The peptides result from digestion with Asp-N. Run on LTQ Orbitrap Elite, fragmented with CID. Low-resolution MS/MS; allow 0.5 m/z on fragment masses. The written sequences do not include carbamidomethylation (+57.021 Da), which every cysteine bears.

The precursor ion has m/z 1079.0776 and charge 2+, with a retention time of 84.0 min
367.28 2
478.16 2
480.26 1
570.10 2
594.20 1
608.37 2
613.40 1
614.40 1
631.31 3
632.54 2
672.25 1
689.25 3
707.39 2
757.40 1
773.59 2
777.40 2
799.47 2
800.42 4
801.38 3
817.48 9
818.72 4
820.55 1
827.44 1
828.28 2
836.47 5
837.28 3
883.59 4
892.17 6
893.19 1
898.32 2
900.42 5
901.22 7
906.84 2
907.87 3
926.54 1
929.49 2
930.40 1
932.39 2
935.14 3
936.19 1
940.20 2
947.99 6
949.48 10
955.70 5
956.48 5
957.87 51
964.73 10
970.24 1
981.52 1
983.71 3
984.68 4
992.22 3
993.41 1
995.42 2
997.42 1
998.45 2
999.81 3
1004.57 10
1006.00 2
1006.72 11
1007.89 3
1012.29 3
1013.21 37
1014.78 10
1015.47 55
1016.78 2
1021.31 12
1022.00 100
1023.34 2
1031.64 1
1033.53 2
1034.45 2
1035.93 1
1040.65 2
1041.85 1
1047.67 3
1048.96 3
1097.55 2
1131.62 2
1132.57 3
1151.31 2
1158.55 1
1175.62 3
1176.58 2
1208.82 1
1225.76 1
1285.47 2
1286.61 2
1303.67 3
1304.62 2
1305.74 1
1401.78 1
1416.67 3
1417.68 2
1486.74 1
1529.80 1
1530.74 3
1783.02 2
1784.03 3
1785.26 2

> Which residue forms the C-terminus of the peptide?
Lysine (K)

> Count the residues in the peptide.
The peptide is 19 residues long.

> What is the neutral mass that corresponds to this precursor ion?
Evaluating 2 × (m/z − 1.00728) gives 2156.141 Da.

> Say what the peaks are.
631.31 -> y5, 817.48 -> y7 +GE, 900.42 -> y16^2, 964.73 -> y17^2 +Q, 1022.00 -> y18^2 +N, 799.47 -> y7-18, 800.42 -> y7-17, 1175.62 -> y10-17, 1303.67 -> y11-17, 1416.67 -> y12-17, 1783.02 -> y16-17, 1047.67 -> b10-17, 1176.58 -> y10-17 iso1, 1304.62 -> y11-17 iso1, 1417.68 -> y12-17 iso1, 1784.03 -> y16-17 iso1

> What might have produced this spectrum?
* DNQPGVLIQVFEGERARTK 0.99

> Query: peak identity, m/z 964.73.
The peak at m/z 964.73 is y17^2: the last 17 residues (QPGVLIQVFEGERARTK), charge 2+.

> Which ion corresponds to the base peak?
At m/z 1022.00: y18^2, corresponding to the last 18 residues (NQPGVLIQVFEGERARTK), charge 2+.

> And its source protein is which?
Probable heat shock protein ssa1 (ssa1, Q10265), residues 431 to 449; the same sequence is also encoded elsewhere (other genes: 1).